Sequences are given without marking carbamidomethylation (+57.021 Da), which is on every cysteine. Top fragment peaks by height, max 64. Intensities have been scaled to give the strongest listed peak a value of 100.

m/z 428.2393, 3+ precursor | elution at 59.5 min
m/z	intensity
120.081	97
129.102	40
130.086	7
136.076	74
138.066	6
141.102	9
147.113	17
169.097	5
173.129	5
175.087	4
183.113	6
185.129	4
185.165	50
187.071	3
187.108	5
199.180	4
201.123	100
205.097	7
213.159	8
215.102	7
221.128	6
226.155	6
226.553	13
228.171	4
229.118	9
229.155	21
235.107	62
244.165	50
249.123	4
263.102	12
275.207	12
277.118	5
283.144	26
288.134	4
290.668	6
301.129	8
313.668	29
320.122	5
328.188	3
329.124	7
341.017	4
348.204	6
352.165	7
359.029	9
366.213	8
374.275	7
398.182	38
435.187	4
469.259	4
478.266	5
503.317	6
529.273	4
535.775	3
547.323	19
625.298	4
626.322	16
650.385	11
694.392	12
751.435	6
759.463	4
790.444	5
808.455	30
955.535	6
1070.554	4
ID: LVDFGTFEVKK, 99%
Modified residues: none
Molecular formula: C61H95N13O17
Theoretical neutral mass: 1281.6969 Da
Mass error: -0.6 ppm
Share of listed intensity explained: 33%
From protein: Bacterial nucleoid DNA-binding protein (Ferpe_0009, H9U9H9)
Taxon: Fervidobacterium pennivorans
Residues the ladder does not order: L1-V2
Fragment annotation: [(120.081, "imm. F"), (129.102, "y(1)-H2O"), (130.086, "y(1)-NH3"), (147.113, "y(1)"), (185.165, "a(2)"), (213.159, "b(2)"), (275.207, "y(2)"), (320.122, "int. DFG"), (328.188, "b(3)"), (374.275, "y(3)"), (435.187, "int. GTFE"), (469.259, "y(8)-H2O 2+"), (478.266, "y(8) 2+"), (503.317, "y(4)"), (535.775, "y(9) 2+"), (650.385, "y(5)"), (751.435, "y(6)"), (790.444, "y(7)-H2O"), (808.455, "y(7)"), (1070.554, "y(9)")]

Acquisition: This sample is of Fervidobacterium pennivorans DSM 9078 origin. The sample: strain: DSM 9078; genome: CP003260. The protease used was trypsin. These spectra were measured on Orbitrap Exploris 480.